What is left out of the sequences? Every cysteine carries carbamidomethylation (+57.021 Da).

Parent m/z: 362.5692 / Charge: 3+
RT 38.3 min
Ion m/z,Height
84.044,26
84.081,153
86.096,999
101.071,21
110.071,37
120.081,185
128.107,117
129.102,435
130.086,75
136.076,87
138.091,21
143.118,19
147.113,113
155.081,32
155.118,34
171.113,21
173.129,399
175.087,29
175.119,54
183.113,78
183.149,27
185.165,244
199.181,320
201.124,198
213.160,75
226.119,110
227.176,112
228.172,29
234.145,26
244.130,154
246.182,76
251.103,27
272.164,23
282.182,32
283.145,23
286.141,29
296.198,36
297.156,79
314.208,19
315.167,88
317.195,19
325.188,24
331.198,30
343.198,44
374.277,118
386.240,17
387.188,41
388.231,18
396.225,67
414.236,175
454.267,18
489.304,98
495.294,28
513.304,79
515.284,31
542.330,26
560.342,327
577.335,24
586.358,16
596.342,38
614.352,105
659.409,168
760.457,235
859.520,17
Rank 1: LLVTVADKVK
How sure: 0.99
PTMs: none; Chemical formula: C50H92N12O14; Calculated mass: 1084.6856 Da; Precursor mass error: +0.2 ppm; Intensity explained: 77%; Cleavages seen: 8 of 9; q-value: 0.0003; From protein: Transmembrane protein (TGME49_245610, S8G007); Location: 778-787; Organism: Toxoplasma gondii; Measured neutral mass: 1084.686 Da
Peak identities: 147.113 y1, 246.182 y2, 374.277 y3, 489.304 y4, 560.342 y5, 659.409 y6, 760.457 y7, 859.520 y8, 227.176 b2, 129.102 y1-H2O, 130.086 y1-NH3, 228.172 y2-H2O, 542.330 y5-H2O, 272.164 y5-NH3^2+, 199.181 a2, 143.118 internal VA-CO, 171.113 internal VA, 173.129 internal VT-CO, 183.113 internal VT-H2O, 185.165 internal LV-CO, 201.124 internal VT, 213.160 internal LV, 244.130 internal DK, 286.141 internal VAD, 296.198 internal LVT-H2O, 314.208 internal LVT, 315.167 internal ADK, 343.198 internal DKV, 387.188 internal TVAD, 414.236 internal VADK, 84.081 K-NH3 immonium, 86.096 L/I immonium

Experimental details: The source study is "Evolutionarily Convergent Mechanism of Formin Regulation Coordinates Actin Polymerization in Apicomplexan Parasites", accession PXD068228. The sample originates from Toxoplasma gondii ME49. Recorded for this sample: strain: ME49; extract: in-gel tryptic digest. Protease: trypsin. Source instrument: Orbitrap Eclipse.